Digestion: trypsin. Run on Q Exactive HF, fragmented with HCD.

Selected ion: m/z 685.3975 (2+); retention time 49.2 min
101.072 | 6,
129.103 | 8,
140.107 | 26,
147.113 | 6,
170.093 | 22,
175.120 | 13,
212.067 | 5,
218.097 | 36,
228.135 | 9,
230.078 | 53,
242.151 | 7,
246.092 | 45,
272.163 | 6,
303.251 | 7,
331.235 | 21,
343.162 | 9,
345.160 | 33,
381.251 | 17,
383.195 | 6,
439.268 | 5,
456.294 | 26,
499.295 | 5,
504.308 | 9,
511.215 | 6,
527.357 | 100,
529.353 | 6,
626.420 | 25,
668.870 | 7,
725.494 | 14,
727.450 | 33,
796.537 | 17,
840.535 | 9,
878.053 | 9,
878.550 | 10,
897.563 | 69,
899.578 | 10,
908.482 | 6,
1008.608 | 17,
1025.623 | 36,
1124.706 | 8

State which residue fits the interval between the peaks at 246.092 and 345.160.
The difference is 99.068, which corresponds to valine (V), residue mass 99.068.

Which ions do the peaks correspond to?
imm. Q at 101.072 | y1-H2O at 129.103 | y1 at 147.113 | a2 at 218.097 | VQ internal at 228.135 | b2 at 246.092 | TAV internal at 272.163 | y2 at 331.235 | b3 at 345.160 | PVK(prop) internal at 381.251 | y4 at 527.357 | y5 at 626.420 | y6 at 725.494 | y7 at 796.537 | y9-NH3 at 1008.608 | y10 at 1124.706

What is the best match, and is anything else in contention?
* NMVQTAVVPVK(prop)K (fairly high, 90%)